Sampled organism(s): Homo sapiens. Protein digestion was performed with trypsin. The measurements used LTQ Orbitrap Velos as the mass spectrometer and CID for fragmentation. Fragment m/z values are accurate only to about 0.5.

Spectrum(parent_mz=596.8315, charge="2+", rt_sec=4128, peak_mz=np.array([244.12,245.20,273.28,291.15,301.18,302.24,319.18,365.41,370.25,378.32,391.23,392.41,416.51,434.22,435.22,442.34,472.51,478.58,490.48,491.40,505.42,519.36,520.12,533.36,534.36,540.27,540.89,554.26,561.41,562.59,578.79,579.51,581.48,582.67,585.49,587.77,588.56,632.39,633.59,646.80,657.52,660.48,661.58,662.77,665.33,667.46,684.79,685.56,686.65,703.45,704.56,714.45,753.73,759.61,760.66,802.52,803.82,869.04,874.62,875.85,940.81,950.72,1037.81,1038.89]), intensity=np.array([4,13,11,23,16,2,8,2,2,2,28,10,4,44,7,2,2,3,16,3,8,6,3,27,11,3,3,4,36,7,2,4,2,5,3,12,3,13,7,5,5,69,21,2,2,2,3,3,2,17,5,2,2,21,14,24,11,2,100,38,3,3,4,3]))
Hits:
* (+42.01)-LYDVVAVFPK - good, 85%
Elemental formula: C59H89N11O15
Calculated monoisotopic mass: 1191.6540 Da
Precursor mass error: -4.6 ppm
Matched intensity: 75%
Protein match: Ribonuclease P protein subunit p30 (RPP30, P78346)
Measured neutral mass: 1191.648 Da
Stretches of unproven order: P9-K10
Peak annotations:
ion	m/z
y2	244.12
a2	291.15
b2-H2O	301.18
b2	319.18
y3	391.23
y3 13C	392.41
b3	434.22
b3 13C	435.22
y4	490.48
y4 13C	491.40
a4	505.42
y9(2+)	519.36
b4	533.36
b4 13C	534.36
y5	561.41
y5 13C	562.59
parent-H2O(2+)	587.77
b5	632.39
b5 13C	633.59
y6	660.48
y6 13C	661.58
b6	703.45
b6 13C	704.56
y7	759.61
b7	802.52
y8	874.62